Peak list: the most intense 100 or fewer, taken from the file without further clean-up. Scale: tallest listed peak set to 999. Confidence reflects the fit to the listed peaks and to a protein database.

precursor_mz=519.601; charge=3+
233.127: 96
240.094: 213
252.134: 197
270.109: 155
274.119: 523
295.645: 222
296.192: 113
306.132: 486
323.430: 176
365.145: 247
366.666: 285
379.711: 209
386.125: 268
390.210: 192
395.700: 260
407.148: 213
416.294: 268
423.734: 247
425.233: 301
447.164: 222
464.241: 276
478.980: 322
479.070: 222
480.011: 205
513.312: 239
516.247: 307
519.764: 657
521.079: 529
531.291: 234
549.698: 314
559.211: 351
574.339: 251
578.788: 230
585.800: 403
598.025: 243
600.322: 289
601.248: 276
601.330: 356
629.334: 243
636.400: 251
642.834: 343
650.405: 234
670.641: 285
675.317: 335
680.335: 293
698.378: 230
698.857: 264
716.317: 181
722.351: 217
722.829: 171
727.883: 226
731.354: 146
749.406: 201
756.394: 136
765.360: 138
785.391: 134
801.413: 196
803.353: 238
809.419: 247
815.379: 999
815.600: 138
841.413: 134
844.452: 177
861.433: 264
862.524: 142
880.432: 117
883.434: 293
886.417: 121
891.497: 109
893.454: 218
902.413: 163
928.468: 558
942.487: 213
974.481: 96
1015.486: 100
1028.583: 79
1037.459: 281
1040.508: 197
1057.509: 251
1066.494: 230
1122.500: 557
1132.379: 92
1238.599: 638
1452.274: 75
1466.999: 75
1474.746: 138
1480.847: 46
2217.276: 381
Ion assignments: 601.25 is y4, 815.38 is y6, 928.47 is y7, 1057.51 is y8, 585.80 is y9++, 722.35 is y11++, 274.12 is b2, 629.33 is b5
Proposed sequence: LC[Carbamidomethyl]LLEITLEHC[Carbamidomethyl]R (firm)
Mods: carbamidomethylation on C2 and carbamidomethylation on C11
Theoretical neutral mass: 1555.7851 Da
Intensity explained: 16%
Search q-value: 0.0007
Precursor neutral mass: 1555.781 Da
Peptide ends: one end was not made by the enzyme
Residues the ladder does not order: T7-L8, E9-R12

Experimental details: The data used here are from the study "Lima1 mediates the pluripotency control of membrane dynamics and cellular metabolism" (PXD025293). Derived from Mus musculus. The proteins were cleaved with trypsin. Spectra from timsTOF Pro. Charge deconvolution was applied to those fragments whose charge was readable.